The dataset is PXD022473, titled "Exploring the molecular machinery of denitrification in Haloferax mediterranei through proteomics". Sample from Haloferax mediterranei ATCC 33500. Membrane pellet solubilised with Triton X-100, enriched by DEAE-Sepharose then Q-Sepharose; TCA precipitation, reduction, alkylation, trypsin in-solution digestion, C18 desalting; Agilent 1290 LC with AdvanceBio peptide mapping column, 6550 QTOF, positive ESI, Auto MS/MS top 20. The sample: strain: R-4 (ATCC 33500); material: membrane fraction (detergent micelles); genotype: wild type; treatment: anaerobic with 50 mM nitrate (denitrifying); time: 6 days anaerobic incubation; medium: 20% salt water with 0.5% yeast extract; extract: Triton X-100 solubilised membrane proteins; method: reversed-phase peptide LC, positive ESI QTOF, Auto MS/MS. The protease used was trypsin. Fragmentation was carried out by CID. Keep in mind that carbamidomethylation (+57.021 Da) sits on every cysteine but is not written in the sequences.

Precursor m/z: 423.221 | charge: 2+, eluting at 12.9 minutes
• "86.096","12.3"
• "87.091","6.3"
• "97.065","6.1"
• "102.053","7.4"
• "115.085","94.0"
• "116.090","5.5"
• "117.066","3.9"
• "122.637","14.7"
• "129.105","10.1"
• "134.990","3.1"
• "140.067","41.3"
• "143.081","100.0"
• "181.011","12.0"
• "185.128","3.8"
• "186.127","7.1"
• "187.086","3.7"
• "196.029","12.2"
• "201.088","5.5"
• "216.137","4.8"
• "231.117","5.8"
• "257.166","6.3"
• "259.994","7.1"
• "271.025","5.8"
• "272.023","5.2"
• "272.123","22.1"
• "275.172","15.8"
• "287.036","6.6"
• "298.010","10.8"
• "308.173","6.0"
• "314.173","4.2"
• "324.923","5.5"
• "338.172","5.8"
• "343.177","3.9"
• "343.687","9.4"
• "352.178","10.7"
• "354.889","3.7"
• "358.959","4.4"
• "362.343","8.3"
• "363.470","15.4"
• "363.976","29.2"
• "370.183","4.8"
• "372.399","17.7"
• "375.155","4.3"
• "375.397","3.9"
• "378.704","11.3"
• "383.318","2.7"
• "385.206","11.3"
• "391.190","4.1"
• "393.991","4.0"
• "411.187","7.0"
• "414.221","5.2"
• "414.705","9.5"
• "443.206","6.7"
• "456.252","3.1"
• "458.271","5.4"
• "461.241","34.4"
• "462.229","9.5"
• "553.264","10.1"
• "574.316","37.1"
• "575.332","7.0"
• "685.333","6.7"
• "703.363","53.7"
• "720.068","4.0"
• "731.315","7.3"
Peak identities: 86.096 -> imm. L/I; 102.053 -> imm. E; 115.085 -> a2; 116.090 -> a2 M+1; 143.081 -> b2; 185.128 -> internal LA; 187.086 -> y4-NH3++; 231.117 -> y5++; 272.123 -> b3; 275.172 -> y3; 343.177 -> y7-H2O++; 352.178 -> y7++; 378.704 -> y8-H2O++; 385.206 -> b4; 414.221 -> precursor-H2O++; 414.705 -> precursor-NH3++; 456.252 -> b5; 461.241 -> y5; 553.264 -> b6-H2O; 574.316 -> y6; 703.363 -> y7
Call: AAELADAGK (prob. 0.95)
Mods: none | Explained intensity: 56% | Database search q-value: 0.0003 | Protein: PTS sugar transporter subunit IIC (ptsB, I3R4V6) | Species: Haloferax mediterranei | Observed mass: 844.427 Da | Order not fixed by the main ion series: A7-K9